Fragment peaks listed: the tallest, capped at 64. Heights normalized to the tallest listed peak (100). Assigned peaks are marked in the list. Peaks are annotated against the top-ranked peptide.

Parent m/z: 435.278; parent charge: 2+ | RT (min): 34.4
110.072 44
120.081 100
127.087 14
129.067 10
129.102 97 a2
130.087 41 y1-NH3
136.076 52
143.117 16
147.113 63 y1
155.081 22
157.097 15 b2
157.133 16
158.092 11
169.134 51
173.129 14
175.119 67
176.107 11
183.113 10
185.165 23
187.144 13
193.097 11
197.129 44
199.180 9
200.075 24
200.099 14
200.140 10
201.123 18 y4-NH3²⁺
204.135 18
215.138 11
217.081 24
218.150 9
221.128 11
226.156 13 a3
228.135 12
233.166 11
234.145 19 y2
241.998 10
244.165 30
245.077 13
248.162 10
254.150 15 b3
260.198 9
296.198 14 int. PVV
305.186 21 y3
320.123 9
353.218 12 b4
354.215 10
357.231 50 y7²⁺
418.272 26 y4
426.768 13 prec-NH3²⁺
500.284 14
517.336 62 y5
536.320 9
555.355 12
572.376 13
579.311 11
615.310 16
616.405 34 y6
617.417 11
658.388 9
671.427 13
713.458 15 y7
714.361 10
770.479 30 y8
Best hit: VGPVVIASK
Match probability: 99%
Molecular formula: C40H72N10O11
Intensity explained: 39%
Bonds covered: 8 of 8
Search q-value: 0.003
From protein: beta-N-acetylhexosaminidase (GEV33_007850, A0A8J6LIG5)
Taxon: Tenebrio molitor
Neutral mass: 868.541 Da
Peptide ends: one end was not made by the enzyme

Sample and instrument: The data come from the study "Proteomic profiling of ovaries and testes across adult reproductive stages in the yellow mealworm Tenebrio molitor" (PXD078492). The specimen is from Tenebrio molitor. Cleavage enzyme: trypsin. Acquired on Q Exactive HF with HCD.